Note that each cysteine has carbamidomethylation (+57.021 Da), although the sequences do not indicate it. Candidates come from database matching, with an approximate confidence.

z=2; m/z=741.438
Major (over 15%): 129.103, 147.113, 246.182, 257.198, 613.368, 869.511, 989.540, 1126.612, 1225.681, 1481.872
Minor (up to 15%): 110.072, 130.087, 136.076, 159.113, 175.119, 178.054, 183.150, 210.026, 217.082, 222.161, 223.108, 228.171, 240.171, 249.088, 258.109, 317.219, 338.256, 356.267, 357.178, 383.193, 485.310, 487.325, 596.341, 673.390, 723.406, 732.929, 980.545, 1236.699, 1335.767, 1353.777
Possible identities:
1) KKVEQPVGEGLAVK (99%)
Modified residues: none
Calculated monoisotopic mass: 1480.8613 Da
Intensity explained: 75%
Bond coverage: 10 of 13
Organism: Mus musculus
Neutral mass: 1480.861 Da
Residues the ladder does not order: P6-V7, G8-E9, G10-L11
Peaks accounted for:
y1-18: 129.103
y1-17: 130.087
y1: 147.113
y2-18: 228.171
b2-17: 240.171
y2: 246.182
b2: 257.198
internal EQ: 258.109
y3: 317.219
b3-18: 338.256
b3: 356.267
internal VEQ: 357.178
internal PVGE: 383.193
b4: 485.310
y5: 487.325
b5-17: 596.341
b5: 613.368
y7: 673.390
prec-17^2+: 732.929
y9: 869.511
y10-17: 980.545
y11: 1126.612
y12: 1225.681
b12: 1236.699
b13: 1335.767
y13: 1353.777
prec: 1481.872

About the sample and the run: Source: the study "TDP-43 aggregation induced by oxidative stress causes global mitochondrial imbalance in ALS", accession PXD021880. The sample was prepared from Mus musculus. The digest was prepared with trypsin. The instrument was Q Exactive HF. These are deconvoluted peaks, so an ion of higher charge, the precursor included, can appear at its 1+ m/z.